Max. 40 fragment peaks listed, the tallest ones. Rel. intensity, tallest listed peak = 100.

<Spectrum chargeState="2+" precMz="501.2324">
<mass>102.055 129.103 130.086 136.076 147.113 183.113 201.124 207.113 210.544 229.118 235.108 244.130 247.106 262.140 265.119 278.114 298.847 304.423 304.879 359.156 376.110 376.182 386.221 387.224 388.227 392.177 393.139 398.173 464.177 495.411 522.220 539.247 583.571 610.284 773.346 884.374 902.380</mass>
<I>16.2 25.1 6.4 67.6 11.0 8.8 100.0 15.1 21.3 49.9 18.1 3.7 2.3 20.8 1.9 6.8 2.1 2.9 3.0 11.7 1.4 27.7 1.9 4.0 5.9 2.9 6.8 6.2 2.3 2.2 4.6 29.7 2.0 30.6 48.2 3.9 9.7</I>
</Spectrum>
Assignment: VEYAYNDK
Assignment confidence: high
PTMs: none
Molecular formula: C45H64N10O16
Bonds covered: 7 of 7
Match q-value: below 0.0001
Protein: DNA gyrase subunit B (gyrB, P05652)
Species: Bacillus subtilis
Order taken from the database: none
Fragment assignments: E immonium = 102.06, y1-H2O = 129.10, y1-NH3 = 130.09, Y immonium = 136.08, y1 = 147.11, a2 = 201.12, internal-YA-CO = 207.11, b2 = 229.12, internal-YA = 235.11, y2-H2O = 244.13, y2 = 262.14, internal-YN = 278.11, y3-NH3 = 359.16, y3 = 376.18, b3 = 392.18, internal-YND = 393.14, internal-YAY = 398.17, internal-AYND = 464.18, y4-NH3 = 522.22, y4 = 539.25, y5 = 610.28, y6 = 773.35, y7-H2O = 884.37, y7 = 902.38

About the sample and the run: Organism of origin: Bacillus subtilis subsp. subtilis str. 168. Sample conditions: strain: 168. Enzyme used for proteolysis: trypsin. The experiment used Q Exactive as its mass spectrometer.